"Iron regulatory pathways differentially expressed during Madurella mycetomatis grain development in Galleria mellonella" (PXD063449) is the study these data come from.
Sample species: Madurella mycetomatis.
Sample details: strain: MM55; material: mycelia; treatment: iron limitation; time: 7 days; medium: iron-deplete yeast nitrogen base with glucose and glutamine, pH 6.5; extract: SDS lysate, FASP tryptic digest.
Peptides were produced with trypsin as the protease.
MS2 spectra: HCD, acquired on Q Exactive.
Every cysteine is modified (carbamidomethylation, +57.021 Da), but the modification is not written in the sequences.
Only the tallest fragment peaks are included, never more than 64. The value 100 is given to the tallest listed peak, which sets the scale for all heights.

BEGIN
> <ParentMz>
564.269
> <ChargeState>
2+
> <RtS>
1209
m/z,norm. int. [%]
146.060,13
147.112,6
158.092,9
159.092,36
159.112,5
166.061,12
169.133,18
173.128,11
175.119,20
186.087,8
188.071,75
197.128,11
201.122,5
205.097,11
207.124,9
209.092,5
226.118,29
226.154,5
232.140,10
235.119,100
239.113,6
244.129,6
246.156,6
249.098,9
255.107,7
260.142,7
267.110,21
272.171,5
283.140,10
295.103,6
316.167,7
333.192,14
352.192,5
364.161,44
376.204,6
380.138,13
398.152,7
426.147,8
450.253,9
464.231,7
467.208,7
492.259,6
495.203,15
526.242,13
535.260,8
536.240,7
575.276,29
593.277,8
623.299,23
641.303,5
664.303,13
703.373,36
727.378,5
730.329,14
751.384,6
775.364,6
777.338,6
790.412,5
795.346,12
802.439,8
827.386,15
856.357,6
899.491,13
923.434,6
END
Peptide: GDKPHEMKW
P(correct): 99%
Elemental formula: C50H74N14O14S
Theoretical neutral mass: 1126.5230 Da
Backbone bonds with an ion: 6 of 8
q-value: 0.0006
Source protein: 60S ribosomal protein L6 (MMYC01_200531, A0A175WGX5)
Protein positions: 192-200
Protein's organism: Madurella mycetomatis
Observed mass: 1126.523 Da
Order not fixed by the main ion series: G1-K3
Assignments: {"205.097": "y1", "333.192": "y2", "464.231": "y3", "593.277": "y4", "730.329": "y5", "827.386": "y6", "535.260": "b5", "664.303": "b6", "795.346": "b7", "923.434": "b8", "316.167": "y2-17", "283.140": "b3-18", "777.338": "b7-18", "159.092": "Imm-W"}